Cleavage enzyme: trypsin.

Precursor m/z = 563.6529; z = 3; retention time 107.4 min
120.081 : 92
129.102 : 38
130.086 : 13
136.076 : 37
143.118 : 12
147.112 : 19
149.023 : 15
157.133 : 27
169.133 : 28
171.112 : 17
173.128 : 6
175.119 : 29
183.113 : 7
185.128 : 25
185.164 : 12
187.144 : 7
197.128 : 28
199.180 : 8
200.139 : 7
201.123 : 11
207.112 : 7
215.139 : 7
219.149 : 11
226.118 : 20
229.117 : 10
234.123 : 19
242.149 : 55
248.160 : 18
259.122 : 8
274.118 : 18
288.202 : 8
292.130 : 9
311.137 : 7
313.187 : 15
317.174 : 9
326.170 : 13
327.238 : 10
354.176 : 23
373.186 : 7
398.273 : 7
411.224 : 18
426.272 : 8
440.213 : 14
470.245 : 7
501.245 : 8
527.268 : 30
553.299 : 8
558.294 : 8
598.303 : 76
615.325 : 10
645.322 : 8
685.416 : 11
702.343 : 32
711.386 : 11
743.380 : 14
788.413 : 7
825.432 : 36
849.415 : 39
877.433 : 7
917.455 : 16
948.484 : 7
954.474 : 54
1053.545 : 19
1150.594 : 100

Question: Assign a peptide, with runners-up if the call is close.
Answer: LAGLALPVENIAGSHAR, very high

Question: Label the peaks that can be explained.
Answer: 175.119 (y1), 470.245 (y4), 527.268 (y5), 598.303 (y6), 711.386 (y7), 825.432 (y8), 954.474 (y9), 1053.545 (y10), 1150.594 (y11), 185.128 (b2), 242.149 (b3), 426.272 (b5), 157.133 (a2), 398.273 (a5), 313.187 (internal AGLA), 326.170 (internal PVE), 440.213 (internal PVEN), 553.299 (internal PVENI)